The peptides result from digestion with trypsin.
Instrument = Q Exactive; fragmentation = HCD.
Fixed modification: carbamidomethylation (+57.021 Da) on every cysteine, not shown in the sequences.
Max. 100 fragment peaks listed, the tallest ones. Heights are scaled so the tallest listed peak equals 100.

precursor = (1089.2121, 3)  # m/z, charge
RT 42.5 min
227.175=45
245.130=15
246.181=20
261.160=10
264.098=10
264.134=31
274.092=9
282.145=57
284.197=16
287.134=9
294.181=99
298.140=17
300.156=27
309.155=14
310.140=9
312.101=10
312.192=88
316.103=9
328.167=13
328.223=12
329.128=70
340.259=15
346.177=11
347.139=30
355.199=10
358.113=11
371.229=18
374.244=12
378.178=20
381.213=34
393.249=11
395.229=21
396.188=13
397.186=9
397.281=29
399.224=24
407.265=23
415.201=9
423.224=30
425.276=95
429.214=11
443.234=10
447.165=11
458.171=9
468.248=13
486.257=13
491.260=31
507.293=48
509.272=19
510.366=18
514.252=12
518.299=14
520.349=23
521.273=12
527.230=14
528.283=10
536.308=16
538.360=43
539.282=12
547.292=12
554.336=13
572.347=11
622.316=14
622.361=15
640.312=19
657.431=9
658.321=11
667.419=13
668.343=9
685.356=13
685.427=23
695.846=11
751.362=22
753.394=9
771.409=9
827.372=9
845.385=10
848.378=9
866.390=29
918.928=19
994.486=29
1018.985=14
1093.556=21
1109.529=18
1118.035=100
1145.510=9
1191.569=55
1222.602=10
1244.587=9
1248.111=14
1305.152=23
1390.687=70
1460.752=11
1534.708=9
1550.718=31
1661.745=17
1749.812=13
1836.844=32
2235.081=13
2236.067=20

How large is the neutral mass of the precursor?
Taking the proton mass 1.00728 off the m/z and then multiplying by 3 gives 3264.614 Da.

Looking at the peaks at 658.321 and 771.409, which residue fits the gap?
The gap amounts to 113.088; the matching residue is leucine or isoleucine (L/I) at residue mass 113.084.

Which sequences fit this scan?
{"MSQPTILLFPTTVSAQCPAEVKDEDNFVK": 0.99}

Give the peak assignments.
y2 246.181, y3 393.249, y4 507.293, y5 622.316, y6 751.362, y7 866.390, y8 994.486, y9 1093.556, y10 1222.602, y12 1390.687, y12^2+ 695.846, y13 1550.718, y15 1749.812, y16 1836.844, y16^2+ 918.928, y18^2+ 1018.985, y20 2235.081, y20^2+ 1118.035, y21^2+ 1191.569, y22^2+ 1248.111, b3 347.139, b6 658.321, b7 771.409, y7-H2O 848.378, y14-NH3 1661.745, y20-NH3^2+ 1109.529, b3-H2O 329.128, b5-H2O 527.230, b6-H2O 640.312, b7-H2O 753.394, internal PTT-H2O 282.145, internal SAQ 287.134, internal PTI-H2O 294.181, internal PAE 298.140, internal PTT 300.156, internal PTI 312.192, internal FPT-H2O 328.167, internal TIL 328.223, internal ILL 340.259, internal FPT 346.177, internal LLF 374.244, internal PTTV 399.224, internal PTIL 425.276, internal SAQC 447.165, internal CPAE 458.171, internal PTTVS 486.257, internal PTILL 538.360, internal PTILLF 685.427, y20 isotope 2236.067